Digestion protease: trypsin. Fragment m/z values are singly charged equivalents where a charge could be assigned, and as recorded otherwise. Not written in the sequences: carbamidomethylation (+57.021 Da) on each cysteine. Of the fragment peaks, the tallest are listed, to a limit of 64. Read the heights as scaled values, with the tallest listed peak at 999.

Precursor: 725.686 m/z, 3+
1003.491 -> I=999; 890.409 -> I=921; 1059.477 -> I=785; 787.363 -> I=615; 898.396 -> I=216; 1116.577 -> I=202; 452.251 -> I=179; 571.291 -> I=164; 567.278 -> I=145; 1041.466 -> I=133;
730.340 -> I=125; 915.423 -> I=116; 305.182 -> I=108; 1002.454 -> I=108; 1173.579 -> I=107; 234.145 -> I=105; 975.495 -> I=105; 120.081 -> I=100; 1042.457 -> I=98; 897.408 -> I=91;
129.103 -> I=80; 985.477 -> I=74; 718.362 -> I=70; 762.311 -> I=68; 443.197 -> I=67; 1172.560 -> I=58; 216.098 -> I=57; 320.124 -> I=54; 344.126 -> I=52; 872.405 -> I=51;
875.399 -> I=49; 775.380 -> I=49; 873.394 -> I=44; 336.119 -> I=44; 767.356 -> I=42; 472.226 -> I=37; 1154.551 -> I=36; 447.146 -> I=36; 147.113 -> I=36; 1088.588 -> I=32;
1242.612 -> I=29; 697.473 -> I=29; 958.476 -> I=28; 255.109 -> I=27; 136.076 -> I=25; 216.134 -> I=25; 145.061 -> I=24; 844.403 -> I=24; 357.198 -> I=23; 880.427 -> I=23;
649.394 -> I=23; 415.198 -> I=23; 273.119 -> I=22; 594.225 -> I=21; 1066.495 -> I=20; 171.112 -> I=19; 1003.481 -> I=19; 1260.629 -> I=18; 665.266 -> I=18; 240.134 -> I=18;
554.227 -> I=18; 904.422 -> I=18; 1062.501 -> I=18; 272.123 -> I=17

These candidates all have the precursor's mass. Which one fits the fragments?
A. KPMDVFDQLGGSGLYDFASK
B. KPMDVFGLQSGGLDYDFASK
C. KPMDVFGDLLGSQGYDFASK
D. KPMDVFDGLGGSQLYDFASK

C = KPMDVFGDLLGSQGYDFASK.

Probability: 0.99
Fragment assignments:
120.081: imm F
129.103: y1-18
136.076: imm Y
145.061: int GS
147.113: y1
171.112: int LG
216.098: int SQ
216.134: y2-18
234.145: y2
255.109: int GSQ-18
273.119: int GSQ
305.182: y3
320.124: int FGD
336.119: int GYD
344.126: int PMD
357.198: b3
443.197: int PMDV
452.251: y4
472.226: b4
567.278: y5
571.291: b5
718.362: b6
730.340: y6
775.380: b7
787.363: y7
872.405: b8-18
890.409: b8
897.408: y8-18
898.396: y8-17
915.423: y8
975.495: a9
985.477: b9-18
1002.454: y9
1003.491: b9
1041.466: y10-18
1042.457: y10-17
1059.477: y10
1088.588: a10
1116.577: b10
1154.551: y11-18
1172.560: y11
1242.612: b12-18
1260.629: b12